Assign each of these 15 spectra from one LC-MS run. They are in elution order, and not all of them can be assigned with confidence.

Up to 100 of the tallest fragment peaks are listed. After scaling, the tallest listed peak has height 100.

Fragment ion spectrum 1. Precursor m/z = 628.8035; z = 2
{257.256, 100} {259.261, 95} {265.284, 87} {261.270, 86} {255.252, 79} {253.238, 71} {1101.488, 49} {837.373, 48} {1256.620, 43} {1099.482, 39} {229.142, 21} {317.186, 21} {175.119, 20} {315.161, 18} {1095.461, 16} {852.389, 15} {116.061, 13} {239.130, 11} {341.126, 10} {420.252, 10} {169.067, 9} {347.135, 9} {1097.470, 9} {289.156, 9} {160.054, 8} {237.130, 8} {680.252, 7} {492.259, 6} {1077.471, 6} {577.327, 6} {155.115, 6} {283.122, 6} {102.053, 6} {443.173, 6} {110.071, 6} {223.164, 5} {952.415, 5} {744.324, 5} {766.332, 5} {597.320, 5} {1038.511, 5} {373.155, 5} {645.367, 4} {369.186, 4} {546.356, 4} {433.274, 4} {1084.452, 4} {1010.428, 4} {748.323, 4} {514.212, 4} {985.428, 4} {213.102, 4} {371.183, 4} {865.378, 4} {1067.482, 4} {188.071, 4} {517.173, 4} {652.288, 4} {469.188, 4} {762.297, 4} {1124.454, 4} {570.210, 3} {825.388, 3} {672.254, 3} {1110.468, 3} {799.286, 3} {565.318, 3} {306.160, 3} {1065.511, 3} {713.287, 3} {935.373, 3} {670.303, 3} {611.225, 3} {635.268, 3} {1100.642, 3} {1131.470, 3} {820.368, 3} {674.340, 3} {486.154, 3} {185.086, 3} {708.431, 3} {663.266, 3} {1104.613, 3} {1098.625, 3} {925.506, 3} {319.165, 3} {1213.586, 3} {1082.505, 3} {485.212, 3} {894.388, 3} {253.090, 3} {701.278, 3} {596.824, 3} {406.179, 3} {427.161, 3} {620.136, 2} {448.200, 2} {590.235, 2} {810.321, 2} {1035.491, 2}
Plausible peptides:
1) (+304.21)-DANC(+57.02)SVMR [strong, 90%]
Bonds covered: 7 of 7
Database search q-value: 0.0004
Observed mass: 1255.592 Da
Assigned peaks:
175.119 y1
306.160 y2
492.259 y4
577.327 a3
635.268 y5-NH3
652.288 y5
748.323 b4-NH3
766.332 y6
837.373 y7
852.389 b5
1082.505 b7

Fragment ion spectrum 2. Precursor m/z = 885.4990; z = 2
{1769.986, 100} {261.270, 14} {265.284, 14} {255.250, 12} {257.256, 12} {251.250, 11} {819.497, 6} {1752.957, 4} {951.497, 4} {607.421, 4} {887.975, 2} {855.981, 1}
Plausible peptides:
1) (+304.21)-LSETTDPDK(+304.21)R [weak, 60%]
Observed mass: 1768.983 Da
Assigned peaks:
607.421 y2
819.497 y4
951.497 b6
1769.986 p

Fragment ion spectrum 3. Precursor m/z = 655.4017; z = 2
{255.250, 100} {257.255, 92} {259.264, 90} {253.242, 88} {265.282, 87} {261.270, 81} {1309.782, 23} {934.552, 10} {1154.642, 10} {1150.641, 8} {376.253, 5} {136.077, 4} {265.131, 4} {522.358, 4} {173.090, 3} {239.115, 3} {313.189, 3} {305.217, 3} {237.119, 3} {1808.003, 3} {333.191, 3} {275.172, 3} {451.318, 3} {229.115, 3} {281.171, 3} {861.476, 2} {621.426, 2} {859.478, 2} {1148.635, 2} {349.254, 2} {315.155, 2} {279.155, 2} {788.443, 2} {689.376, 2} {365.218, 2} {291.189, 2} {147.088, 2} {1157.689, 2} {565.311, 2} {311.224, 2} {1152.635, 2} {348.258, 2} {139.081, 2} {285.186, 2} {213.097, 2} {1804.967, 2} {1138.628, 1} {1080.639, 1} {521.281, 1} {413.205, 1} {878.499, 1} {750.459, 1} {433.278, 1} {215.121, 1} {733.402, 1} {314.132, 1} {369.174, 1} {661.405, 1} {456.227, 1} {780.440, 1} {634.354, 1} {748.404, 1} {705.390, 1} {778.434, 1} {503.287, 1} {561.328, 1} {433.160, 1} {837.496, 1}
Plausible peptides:
1) (+304.21)-APSEVAK(+304.21) [strong, 90%]
Bonds covered: 6 of 6
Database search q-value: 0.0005
Observed mass: 1308.789 Da
Assigned peaks:
348.258 a1
376.253 b1
451.318 y1
522.358 y2
621.426 y3
689.376 b4
750.459 y4
788.443 b5
837.496 y5
859.478 b6
934.552 y6

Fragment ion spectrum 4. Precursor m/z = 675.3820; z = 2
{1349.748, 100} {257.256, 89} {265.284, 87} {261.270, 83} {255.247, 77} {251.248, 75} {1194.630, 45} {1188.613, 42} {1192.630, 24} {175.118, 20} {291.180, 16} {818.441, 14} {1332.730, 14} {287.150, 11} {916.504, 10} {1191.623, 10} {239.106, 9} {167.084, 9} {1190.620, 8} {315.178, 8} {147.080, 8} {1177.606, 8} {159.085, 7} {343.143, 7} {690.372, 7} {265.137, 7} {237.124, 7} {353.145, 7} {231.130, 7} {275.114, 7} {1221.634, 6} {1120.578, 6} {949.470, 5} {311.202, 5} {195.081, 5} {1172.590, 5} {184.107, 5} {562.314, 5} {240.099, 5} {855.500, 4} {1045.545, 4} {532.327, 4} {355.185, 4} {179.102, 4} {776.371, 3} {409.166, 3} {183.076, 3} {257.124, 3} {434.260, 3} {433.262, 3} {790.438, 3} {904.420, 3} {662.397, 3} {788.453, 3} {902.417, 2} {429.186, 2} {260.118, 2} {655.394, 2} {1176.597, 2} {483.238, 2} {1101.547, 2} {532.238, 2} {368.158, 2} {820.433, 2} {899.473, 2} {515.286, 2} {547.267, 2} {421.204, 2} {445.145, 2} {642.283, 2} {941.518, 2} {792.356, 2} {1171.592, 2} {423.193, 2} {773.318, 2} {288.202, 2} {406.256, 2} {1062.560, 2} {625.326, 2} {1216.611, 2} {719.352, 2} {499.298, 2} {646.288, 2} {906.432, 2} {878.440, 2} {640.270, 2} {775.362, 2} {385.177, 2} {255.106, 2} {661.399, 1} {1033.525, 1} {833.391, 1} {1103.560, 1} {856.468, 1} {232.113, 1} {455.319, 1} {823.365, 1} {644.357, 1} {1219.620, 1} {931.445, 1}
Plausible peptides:
1) (+304.21)-EQQQMLIR [strong, 90%]
Bonds covered: 7 of 7
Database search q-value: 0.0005
Observed mass: 1348.749 Da
Assigned peaks:
175.118 y1
288.202 y2
406.256 a1
434.260 b1
532.327 y4
562.314 b2
690.372 b3
788.453 y6
790.438 a4
818.441 b4
899.473 y7-NH3
916.504 y7
949.470 b5
1045.545 b6-NH3
1062.560 b6
1349.748 p

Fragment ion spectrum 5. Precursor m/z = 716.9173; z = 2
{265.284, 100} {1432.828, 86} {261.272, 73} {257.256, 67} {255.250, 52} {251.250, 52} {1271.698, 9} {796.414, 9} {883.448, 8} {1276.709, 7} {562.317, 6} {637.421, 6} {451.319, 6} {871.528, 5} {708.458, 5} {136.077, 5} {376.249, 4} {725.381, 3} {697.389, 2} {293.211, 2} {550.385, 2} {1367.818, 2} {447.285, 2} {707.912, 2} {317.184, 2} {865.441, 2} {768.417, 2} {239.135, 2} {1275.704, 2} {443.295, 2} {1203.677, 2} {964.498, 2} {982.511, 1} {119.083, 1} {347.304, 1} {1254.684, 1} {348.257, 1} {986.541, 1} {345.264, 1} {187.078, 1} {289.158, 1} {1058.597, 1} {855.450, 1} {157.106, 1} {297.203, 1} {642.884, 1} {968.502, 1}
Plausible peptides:
1) (+304.21)-AADYASVK(+304.21) [strong, 90%]
Bonds covered: 7 of 7
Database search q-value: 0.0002
Observed mass: 1431.820 Da
Assigned peaks:
136.077 immonium Y
348.257 a1
376.249 b1
447.285 b2
451.319 y1
550.385 y2
562.317 b3
637.421 y3
707.912 p-H2O^2
708.458 y4
725.381 b4
768.417 a5
796.414 b5
855.450 a6
865.441 b6-H2O
871.528 y5
883.448 b6
964.498 b7-H2O
982.511 b7
986.541 y6
1432.828 p

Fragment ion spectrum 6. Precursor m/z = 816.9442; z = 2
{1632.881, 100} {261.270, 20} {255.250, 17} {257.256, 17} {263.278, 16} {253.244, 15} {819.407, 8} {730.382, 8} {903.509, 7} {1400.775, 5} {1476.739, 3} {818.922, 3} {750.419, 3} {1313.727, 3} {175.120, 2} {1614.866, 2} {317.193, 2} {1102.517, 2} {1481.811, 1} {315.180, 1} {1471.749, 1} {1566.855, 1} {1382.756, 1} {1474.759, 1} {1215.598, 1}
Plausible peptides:
1) (+304.21)-ILQEDPTNTAAR [strong, 90%]
Bonds covered: 5 of 11
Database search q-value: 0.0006
Observed mass: 1631.874 Da
Assigned peaks:
175.120 y1
317.193 y3
730.382 y7
903.509 b5
1102.517 y10
1215.598 y11
1632.881 p

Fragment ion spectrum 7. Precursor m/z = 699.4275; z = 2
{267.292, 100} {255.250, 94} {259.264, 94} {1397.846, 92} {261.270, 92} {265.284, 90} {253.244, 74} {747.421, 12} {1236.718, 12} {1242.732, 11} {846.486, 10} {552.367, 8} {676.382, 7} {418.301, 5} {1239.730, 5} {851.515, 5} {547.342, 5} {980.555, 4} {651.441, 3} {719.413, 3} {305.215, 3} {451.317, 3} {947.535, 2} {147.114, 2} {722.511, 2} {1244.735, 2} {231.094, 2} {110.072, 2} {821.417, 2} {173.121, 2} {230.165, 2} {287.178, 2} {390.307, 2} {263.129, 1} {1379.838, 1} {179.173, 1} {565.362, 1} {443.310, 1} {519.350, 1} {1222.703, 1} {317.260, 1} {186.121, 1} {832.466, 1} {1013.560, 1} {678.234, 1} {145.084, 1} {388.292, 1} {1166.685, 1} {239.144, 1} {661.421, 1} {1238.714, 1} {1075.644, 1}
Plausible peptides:
1) (+304.21)-LEEAVTK(+304.21) [strong, 90%]
Bonds covered: 6 of 6
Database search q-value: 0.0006
Observed mass: 1396.840 Da
Assigned peaks:
305.215 tag ion
390.307 a1
418.301 b1
451.317 y1
519.350 a2
547.342 b2
552.367 y2
651.441 y3
676.382 b3
747.421 b4
846.486 b5
851.515 y5
947.535 b6
980.555 y6
1397.846 p

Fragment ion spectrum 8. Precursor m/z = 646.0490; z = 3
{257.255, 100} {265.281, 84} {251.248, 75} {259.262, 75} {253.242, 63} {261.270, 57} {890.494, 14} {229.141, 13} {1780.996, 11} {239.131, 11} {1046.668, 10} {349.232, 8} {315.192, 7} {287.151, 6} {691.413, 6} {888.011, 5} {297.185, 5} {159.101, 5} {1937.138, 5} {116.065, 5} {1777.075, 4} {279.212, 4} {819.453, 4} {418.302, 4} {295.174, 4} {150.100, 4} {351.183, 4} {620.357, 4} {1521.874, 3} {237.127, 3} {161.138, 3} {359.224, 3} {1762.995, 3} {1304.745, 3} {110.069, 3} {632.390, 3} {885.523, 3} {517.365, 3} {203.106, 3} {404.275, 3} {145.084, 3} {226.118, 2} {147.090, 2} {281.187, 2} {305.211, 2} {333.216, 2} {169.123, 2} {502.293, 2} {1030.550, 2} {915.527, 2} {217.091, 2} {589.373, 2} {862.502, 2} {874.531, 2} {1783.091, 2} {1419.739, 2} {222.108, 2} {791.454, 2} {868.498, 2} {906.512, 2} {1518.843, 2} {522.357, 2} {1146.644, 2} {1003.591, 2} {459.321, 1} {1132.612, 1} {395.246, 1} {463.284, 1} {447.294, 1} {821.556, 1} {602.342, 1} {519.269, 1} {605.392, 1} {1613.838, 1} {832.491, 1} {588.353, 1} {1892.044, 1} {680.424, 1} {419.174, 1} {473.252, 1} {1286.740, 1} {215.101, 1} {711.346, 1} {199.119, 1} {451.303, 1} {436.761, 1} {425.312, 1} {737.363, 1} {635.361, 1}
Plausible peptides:
1) (+304.21)-LVDEEPQLTK(+304.21)R [strong, 90%]
Bonds covered: 6 of 10
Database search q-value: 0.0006
Observed mass: 1935.125 Da
Assigned peaks:
418.302 b1
517.365 b2
588.353 y7^2
632.390 b3
821.556 y4
890.494 b5
1046.668 y6
1286.740 y8-H2O
1304.745 y8
1518.843 y10

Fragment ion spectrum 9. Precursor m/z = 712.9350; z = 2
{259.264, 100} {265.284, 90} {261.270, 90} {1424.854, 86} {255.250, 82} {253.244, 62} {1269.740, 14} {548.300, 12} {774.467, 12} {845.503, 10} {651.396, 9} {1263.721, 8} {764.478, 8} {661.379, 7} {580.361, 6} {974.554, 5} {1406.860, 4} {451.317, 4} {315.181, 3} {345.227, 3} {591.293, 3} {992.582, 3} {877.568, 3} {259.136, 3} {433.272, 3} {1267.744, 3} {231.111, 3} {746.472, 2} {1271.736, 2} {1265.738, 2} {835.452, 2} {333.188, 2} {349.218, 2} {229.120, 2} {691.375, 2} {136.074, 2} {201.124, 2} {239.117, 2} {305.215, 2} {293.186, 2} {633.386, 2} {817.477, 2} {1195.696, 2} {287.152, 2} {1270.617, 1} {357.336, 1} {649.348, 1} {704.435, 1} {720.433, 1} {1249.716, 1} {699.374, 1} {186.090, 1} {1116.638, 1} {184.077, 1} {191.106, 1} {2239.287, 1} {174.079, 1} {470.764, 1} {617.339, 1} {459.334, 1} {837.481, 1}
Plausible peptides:
1) (+304.21)-QDLLAEK(+304.21) [strong, 90%]
Bonds covered: 6 of 6
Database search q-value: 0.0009
Observed mass: 1423.855 Da
Assigned peaks:
305.215 tag ion
433.272 b1
451.317 y1
548.300 b2
580.361 y2
633.386 a3
651.396 y3
661.379 b3
746.472 y4-H2O
764.478 y4
774.467 b4
845.503 b5
877.568 y5
974.554 b6
992.582 y6
1424.854 p

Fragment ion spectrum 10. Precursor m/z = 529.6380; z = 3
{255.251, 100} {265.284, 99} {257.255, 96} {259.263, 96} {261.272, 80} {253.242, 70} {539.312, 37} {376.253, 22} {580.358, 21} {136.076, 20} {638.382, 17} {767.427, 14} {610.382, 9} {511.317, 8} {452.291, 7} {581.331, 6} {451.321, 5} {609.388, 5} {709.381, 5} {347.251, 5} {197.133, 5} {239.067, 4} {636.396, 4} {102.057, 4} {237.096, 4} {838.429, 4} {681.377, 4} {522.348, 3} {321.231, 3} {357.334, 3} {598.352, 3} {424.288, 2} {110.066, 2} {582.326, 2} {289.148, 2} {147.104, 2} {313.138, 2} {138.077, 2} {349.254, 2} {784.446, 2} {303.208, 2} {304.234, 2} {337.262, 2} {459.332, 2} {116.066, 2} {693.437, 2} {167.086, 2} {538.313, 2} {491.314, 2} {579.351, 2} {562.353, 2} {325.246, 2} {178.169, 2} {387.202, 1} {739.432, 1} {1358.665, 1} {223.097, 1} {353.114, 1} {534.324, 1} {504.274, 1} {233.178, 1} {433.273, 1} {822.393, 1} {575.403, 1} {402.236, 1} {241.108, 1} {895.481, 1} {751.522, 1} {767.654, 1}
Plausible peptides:
1) (+304.21)-FEQEINAK(+304.21) [strong, 90%]
Bonds covered: 7 of 7
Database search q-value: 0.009
Observed mass: 1585.892 Da
Assigned peaks:
424.288 a1
451.321 y1
452.291 b1
522.348 y2
581.331 b2
636.396 y3
681.377 a3
709.381 b3
838.429 b4

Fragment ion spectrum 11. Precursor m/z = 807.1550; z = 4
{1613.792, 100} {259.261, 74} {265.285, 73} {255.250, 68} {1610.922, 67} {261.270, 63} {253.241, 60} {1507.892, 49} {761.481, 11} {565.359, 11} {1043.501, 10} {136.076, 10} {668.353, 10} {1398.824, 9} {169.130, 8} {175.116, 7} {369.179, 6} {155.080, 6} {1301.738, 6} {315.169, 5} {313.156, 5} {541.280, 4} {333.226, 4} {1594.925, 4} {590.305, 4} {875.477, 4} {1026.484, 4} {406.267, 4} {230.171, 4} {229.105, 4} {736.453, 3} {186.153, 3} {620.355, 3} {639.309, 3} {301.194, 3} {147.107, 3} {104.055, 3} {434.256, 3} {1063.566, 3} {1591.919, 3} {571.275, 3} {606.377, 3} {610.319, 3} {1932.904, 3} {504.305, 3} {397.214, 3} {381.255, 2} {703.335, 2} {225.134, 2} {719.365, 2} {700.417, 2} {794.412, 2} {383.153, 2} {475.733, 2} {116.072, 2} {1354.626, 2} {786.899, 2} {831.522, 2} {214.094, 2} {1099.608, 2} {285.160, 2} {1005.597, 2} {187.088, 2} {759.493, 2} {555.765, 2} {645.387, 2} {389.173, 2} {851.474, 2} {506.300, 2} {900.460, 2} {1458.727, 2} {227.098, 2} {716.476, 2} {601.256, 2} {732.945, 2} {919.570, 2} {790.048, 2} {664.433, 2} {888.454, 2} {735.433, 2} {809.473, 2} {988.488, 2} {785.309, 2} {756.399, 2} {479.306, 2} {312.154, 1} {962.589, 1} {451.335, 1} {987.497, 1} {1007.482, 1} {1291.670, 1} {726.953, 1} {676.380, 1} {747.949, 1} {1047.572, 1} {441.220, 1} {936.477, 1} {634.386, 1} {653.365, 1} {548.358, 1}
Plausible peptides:
1) (+304.21)-EAYSGSSGPVDPEC(+57.02)SPPPSTSAPVNK(+304.21) [strong, 90%]
Bonds covered: 9 of 25
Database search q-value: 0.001
Observed mass: 3224.591 Da
Assigned peaks:
136.076 immonium Y
406.267 a1
434.256 b1
565.359 y2
664.433 y3
668.353 b3
761.481 y4
794.412 b5-H2O
919.570 y6
936.477 y15^2
1043.501 b8
1301.738 y10
1354.626 b11

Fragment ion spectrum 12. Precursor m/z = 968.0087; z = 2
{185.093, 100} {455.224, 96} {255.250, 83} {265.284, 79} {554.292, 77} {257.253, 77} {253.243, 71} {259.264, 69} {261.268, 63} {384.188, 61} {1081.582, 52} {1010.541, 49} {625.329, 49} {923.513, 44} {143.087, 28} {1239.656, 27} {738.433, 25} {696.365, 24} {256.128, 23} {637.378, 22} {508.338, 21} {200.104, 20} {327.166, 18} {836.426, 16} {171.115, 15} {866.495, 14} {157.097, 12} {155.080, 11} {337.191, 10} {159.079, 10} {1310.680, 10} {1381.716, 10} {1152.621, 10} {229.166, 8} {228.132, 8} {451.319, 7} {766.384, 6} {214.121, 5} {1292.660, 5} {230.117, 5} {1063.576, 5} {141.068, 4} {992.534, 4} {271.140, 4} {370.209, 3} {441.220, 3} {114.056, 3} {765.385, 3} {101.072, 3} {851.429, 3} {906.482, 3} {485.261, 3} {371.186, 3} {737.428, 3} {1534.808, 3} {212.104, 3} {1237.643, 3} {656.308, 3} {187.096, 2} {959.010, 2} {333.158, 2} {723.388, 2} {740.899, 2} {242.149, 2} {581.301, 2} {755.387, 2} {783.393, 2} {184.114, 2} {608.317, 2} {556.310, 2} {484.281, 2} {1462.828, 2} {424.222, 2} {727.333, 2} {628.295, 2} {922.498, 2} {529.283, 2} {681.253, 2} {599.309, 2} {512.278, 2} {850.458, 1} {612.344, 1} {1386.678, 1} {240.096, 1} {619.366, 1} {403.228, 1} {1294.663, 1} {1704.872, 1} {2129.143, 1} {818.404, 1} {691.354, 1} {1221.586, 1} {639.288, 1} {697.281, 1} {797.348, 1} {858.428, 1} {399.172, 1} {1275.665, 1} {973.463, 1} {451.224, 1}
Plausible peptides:
1) (+42.01)-AAAAGAVAASAASGQTEGK(+304.21) [very strong, 99%]
Bonds covered: 18 of 18
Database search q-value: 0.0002
Observed mass: 1934.003 Da
Assigned peaks:
101.072 immonium Q
114.056 b1
157.097 a2
185.093 b2
200.104 int(AAG)
228.132 a3
242.149 int(AVA)
256.128 b3
271.140 int(AAAG)
327.166 b4
384.188 b5
451.319 y1
455.224 b6
508.338 y2
554.292 b7
619.366 y3-H2O
625.329 b8
637.378 y3
691.354 y12^2
696.365 b9
738.433 y4
740.899 y13^2
765.385 b10-H2O
783.393 b10
836.426 b11-H2O
866.495 y5
906.482 y6-NH3
923.513 y6
959.010 p-H2O^2
992.534 y7-H2O
1010.541 y7
1063.576 y8-H2O
1081.582 y8
1152.621 y9
1239.656 y10
1292.660 y11-H2O
1310.680 y11
1381.716 y12
1534.808 y14-NH3

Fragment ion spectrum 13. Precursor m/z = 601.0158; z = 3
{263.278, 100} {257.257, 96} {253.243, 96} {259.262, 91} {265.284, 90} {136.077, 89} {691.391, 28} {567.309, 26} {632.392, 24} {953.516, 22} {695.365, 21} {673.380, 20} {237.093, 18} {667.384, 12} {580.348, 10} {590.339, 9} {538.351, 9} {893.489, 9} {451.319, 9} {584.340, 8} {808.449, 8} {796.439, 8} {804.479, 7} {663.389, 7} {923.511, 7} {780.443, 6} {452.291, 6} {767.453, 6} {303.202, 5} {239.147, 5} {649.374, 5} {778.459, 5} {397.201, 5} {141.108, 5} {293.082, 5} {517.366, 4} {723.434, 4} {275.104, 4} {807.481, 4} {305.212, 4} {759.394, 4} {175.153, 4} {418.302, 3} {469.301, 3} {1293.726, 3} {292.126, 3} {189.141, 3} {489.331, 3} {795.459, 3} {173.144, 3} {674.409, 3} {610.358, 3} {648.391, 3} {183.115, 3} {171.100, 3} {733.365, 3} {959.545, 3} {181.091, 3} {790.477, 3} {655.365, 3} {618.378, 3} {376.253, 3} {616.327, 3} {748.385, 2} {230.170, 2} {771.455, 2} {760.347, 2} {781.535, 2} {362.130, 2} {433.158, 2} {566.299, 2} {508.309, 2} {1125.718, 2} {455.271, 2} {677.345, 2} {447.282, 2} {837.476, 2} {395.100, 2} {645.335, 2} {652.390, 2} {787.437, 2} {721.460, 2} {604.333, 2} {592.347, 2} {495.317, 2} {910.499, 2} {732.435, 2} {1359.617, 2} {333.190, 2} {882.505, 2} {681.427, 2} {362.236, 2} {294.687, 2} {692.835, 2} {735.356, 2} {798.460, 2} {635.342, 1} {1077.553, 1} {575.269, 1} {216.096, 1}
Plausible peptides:
1) (+304.21)-LVDYQAQVEK(+304.21) [moderate, 75%]
2) (+304.21)-ASFLGGLSPESK(+304.21) [very weak, 5%]
Observed mass: 1800.026 Da
Assigned peaks under the best match:
136.077 immonium Y
305.212 tag ion
418.302 b1
451.319 y1
517.366 b2
632.392 b3
790.477 y4-NH3
795.459 b4
807.481 y4
923.511 b5

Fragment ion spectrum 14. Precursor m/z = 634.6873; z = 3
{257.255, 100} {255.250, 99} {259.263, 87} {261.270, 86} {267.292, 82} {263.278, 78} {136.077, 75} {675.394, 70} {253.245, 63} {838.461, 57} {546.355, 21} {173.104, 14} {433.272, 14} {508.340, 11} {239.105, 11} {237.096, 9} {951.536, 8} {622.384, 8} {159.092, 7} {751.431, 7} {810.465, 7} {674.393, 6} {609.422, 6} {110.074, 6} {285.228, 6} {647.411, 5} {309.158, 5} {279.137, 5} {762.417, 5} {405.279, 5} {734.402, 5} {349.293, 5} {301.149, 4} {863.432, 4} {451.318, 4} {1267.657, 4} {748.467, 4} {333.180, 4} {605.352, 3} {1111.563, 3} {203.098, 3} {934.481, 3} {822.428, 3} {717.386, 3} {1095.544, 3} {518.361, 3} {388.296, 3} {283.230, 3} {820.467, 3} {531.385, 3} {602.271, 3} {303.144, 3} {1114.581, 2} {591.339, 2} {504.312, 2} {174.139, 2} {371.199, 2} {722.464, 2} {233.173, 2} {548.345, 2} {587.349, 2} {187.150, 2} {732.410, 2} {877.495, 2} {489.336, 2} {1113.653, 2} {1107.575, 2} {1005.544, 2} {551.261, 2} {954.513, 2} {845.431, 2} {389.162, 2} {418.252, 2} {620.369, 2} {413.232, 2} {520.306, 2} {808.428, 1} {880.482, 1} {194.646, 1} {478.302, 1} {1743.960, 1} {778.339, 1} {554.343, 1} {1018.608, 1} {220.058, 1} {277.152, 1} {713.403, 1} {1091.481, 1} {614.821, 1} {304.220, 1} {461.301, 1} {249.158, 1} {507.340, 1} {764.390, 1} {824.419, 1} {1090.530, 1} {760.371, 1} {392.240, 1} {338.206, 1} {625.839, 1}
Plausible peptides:
1) (+304.21)-QLEYLAEENGK(+304.21) [very strong, 99%]
Bonds covered: 9 of 10
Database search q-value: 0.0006
Observed mass: 1901.040 Da
Assigned peaks:
136.077 immonium Y
405.279 a1
433.272 b1
451.318 y1
508.340 y2
518.361 a2
546.355 b2
605.352 y3-NH3
622.384 y3
647.411 a3
675.394 b3
734.402 y4-NH3
751.431 y4
810.465 a4
838.461 b4
863.432 y5-NH3
934.481 y6-NH3
951.536 b5
1005.544 b6-NH3

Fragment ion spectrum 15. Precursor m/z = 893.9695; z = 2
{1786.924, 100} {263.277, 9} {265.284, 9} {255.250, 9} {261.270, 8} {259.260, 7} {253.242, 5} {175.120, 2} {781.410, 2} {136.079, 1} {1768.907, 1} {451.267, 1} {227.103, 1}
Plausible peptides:
1) (+304.21)-GAFSNPETLDLYR [strong, 90%]
Bonds covered: 3 of 12
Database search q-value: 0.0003
Observed mass: 1785.924 Da
Assigned peaks:
175.120 y1
451.267 y3
781.410 b5
1786.924 p

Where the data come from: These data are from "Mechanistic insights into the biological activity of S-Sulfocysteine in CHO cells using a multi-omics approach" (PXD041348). The specimen is from Cricetulus griseus. Sample conditions: run type: fraction series; strain: CHO-K1 GS; material: cells; extract: tryptic peptides, high pH reversed-phase fraction; fraction: fraction 2. Digestion enzyme: trypsin. The instrument was timsTOF Pro.